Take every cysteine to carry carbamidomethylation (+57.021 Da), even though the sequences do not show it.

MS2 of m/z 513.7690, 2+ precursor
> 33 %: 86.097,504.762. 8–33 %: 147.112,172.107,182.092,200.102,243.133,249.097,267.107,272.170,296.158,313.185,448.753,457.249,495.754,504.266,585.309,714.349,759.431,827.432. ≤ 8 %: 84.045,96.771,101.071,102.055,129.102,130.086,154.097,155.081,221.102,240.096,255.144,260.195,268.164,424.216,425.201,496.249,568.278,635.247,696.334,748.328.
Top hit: QALEQGQPR (99%)
Mods: none | Elemental formula: C42H71N15O15 | Monoisotopic mass: 1025.5254 Da | Precursor error: -1.9 ppm | Share of listed intensity explained: 71% | Bonds covered: 5 of 8 | Neutral mass: 1025.523 Da | Order not fixed by the main ion series: Q1-A2, G6-Q7, P8-R9
Peak identities: 272.170 y2; 457.249 y4; 585.309 y5; 714.349 y6; 827.432 y7; 200.102 b2; 313.185 b3; 255.144 y2-NH3; 568.278 y5-NH3; 696.334 y6-H2O; 182.092 b2-H2O; 296.158 b3-NH3; 424.216 b4-H2O; 425.201 b4-NH3; 101.071 a1; 172.107 a2; 504.762 precursor-H2O^2+; 243.133 internal-LE; 84.045 imm. E-H2O; 86.097 imm. L/I; 102.055 imm. E

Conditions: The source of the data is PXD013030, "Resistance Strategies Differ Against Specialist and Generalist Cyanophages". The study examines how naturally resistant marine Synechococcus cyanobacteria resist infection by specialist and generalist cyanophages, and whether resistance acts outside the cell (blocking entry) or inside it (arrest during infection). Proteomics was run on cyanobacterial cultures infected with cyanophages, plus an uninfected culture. Recorded for this sample: organism: Synechococcus; treatment: cyanophage infection. Cleaved with trypsin. Instrument = Q Exactive; fragmentation = HCD.